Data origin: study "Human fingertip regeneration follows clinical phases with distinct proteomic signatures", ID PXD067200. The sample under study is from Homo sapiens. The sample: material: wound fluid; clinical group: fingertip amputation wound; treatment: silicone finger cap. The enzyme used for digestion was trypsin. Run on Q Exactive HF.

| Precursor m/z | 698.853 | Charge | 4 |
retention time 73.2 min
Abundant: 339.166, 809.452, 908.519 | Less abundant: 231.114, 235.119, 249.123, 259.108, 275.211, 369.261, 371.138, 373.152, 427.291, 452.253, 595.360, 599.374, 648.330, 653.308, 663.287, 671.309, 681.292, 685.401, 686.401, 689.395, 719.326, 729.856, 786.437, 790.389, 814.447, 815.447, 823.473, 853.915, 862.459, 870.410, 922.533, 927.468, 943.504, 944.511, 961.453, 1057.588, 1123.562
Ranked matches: none found